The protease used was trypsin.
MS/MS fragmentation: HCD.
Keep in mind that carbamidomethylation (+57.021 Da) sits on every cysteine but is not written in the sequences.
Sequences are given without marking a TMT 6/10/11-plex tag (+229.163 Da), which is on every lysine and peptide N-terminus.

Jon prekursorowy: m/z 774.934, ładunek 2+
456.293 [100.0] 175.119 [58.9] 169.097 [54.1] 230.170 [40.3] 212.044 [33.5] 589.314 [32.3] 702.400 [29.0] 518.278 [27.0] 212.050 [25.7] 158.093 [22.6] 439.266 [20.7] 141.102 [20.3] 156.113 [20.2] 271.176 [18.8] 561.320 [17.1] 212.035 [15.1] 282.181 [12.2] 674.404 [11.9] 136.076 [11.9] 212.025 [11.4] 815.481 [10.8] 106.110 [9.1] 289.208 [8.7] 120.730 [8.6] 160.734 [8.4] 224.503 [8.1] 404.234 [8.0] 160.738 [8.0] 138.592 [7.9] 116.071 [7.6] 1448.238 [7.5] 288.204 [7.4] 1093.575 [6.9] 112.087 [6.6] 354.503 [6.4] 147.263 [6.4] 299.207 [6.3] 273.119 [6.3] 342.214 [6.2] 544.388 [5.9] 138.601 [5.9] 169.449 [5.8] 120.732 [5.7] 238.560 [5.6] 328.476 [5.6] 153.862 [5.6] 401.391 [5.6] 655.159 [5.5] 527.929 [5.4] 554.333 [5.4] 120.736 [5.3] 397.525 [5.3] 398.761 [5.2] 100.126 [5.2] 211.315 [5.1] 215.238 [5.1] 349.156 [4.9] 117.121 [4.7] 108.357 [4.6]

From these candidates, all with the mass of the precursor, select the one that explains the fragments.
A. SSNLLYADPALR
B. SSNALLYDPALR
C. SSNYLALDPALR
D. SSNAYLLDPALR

B, sequence SSNALLYDPALR. The b and y ions that match come to 6 for A, 9 for B, 6 for C and 7 for D.

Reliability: high
Ion assignments:
ion	m/z
y4	456.293
y1	175.119
internal PA	169.097
cleaved tag	230.170
b4	589.314
b5	702.400
b3	518.278
y1-NH3	158.093
y4-NH3	439.266
internal PA-CO	141.102
y2-NH3	271.176
a4	561.320
internal PAL	282.181
a5	674.404
imm. Y	136.076
b6	815.481
a1	289.208
b2	404.234
y2	288.204
b8	1093.575
imm. R-NH3	112.087
internal SNA	273.119
y3-NH3	342.214